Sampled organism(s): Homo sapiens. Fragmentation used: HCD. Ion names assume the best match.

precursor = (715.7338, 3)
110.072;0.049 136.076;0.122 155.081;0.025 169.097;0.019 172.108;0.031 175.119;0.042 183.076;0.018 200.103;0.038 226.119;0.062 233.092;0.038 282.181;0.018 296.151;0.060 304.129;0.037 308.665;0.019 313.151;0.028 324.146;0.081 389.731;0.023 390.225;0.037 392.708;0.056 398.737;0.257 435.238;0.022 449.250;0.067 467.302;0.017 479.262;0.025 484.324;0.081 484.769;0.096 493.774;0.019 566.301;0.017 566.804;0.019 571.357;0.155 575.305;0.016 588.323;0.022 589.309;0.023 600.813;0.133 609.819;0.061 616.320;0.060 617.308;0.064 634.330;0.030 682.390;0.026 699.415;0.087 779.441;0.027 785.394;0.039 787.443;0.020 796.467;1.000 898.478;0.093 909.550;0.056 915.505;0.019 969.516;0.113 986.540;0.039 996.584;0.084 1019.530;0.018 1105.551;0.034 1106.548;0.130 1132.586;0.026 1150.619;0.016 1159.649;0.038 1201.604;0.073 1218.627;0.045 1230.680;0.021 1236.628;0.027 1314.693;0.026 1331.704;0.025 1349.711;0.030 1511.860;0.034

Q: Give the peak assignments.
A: 796.467: y7 | 398.737: y7++ | 571.357: y5 | 136.076: imm. Y | 969.516: b10-NH3 | 484.769: b10-H2O++ | 898.478: b9-NH3 | 699.415: y6 | 996.584: y9 | 484.324: y4 | 449.250: b9-H2O++ | 617.308: b6-NH3 | 226.119: int. PQ | 609.819: b12-H2O++ | 616.320: b6-H2O | 392.708: b8-H2O++ | 909.550: y8 | 110.072: imm. H | 1218.627: b12-H2O | 175.119: y1 | 785.394: b8-NH3 | 986.540: b10 | 200.103: b2 | 1159.649: y10 | 390.225: y7-NH3++ | 1511.860: y14 | 172.108: a2 | 1349.711: b13 | 634.330: b6 | 313.151: int. PQS | 779.441: y7-NH3 | 1236.628: b12 | 1132.586: b11-NH3 | 682.390: y6-NH3 | 479.262: b5-H2O | 1331.704: b13-H2O | 389.731: y7-H2O++ | 435.238: int. SPLH | 1230.680: y11 | 493.774: b10++ | 308.665: b6-H2O++ | 915.505: b9 | 169.097: int. PA | 566.804: b11-H2O++ M+1 | 282.181: int. PAL | 183.076: b2-NH3 | 566.301: b11-H2O++ | 467.302: y4-NH3 | 575.305: b11++

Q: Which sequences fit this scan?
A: QASPLHPALAYSLPQSPIVR (prob. 99%)

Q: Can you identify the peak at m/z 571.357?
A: The peak at m/z 571.357 belongs to y5, i.e. the last 5 residues (SPIVR), charge 1+.

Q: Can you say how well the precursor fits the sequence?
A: A theoretical m/z of 715.7320 puts the error at +2.5 ppm.

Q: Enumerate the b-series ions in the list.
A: b2, b6, b9, b10, b11, b12 and b13.